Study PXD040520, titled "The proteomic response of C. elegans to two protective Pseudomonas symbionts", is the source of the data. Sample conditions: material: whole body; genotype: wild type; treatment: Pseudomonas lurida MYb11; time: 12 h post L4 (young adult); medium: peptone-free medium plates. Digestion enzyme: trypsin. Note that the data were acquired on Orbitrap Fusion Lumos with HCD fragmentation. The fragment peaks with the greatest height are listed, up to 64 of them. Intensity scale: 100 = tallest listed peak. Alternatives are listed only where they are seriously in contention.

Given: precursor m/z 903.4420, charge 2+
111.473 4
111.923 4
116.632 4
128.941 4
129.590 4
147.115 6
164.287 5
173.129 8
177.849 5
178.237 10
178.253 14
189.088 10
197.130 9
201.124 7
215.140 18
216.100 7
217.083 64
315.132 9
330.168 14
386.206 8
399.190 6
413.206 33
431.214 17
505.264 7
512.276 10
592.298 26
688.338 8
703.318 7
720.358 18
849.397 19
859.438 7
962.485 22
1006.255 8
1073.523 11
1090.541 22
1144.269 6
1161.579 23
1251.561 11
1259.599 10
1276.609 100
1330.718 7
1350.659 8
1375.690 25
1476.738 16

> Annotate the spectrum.
147.115	y1
505.264	y4
592.298	y5
720.358	y6
849.397	y7
962.485	y8
1090.541	y9
1161.579	y10
1276.609	y11
1375.690	y12
688.338	y12(2+)
1476.738	y13
217.083	b2
330.168	b3
431.214	b4
386.206	y3-H2O
703.318	y6-NH3
1073.523	y9-NH3
1259.599	y11-NH3
413.206	b4-H2O
512.276	b5-H2O
189.088	a2
173.129	TV-CO internal
197.130	IT-H2O internal
201.124	TV internal
215.140	IT internal
216.100	QS internal
315.132	N[Deamidated]AQ internal

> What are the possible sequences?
{"SEITVN[Deamidated]AQLEQSTEQK": 0.99}

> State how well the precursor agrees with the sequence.
Theoretical m/z = 903.4418, thus error = +0.2 ppm.